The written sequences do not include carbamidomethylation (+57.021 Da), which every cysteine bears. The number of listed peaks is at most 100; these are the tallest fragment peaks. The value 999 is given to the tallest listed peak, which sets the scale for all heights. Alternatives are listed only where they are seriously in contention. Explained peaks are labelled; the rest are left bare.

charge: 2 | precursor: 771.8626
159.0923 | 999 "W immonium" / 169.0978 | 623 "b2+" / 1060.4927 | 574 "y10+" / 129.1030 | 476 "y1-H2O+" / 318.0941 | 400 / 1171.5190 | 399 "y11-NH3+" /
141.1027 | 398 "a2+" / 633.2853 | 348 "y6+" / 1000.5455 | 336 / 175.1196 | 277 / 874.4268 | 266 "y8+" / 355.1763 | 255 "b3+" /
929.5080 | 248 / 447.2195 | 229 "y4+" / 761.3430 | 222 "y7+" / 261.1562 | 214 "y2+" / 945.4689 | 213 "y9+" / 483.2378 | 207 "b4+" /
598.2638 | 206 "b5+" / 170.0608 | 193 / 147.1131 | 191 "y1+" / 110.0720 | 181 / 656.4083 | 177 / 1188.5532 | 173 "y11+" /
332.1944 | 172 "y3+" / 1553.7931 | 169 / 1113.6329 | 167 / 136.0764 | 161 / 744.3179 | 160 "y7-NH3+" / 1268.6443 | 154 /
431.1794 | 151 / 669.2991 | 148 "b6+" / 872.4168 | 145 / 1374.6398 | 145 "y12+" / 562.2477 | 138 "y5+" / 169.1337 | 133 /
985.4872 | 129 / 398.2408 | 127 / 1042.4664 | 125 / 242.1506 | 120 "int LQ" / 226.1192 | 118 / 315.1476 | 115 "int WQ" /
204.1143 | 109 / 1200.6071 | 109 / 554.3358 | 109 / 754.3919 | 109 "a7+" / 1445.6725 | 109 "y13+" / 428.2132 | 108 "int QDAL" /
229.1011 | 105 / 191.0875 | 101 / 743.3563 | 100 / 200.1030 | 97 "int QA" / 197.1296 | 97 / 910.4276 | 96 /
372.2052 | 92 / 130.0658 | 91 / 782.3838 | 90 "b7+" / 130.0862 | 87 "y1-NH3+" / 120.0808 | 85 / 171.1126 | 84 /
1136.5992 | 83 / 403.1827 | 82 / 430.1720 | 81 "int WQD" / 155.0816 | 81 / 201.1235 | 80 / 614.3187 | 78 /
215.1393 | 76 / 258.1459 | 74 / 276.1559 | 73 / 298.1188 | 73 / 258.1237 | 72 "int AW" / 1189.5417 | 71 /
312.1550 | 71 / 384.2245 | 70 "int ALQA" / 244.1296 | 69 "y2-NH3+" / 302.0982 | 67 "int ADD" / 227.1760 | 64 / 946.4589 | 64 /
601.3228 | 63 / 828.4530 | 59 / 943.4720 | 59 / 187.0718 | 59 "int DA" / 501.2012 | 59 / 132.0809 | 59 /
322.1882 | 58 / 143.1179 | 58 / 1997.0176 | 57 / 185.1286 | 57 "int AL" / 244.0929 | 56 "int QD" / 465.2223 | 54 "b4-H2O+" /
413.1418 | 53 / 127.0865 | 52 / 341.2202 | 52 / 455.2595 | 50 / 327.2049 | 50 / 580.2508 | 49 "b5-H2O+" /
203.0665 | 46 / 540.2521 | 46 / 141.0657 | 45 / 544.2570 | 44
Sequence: PAWQDALQADDANK
Confidence in the match: confident
Bonds covered: 13 of 13
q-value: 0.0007
Protein: Phosphoribosylformylglycinamidine synthase subunit PurL (purL, A0ABY3Z3V4)
Species: Streptomyces rimosus
Residues the ladder does not order: none

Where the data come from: Sample: Streptomyces rimosus subsp. rimosus. Experimental condition: material: cells. Digestion enzyme: trypsin. These spectra were measured on Q Exactive HF. Charge deconvolution was applied to those fragments whose charge was readable.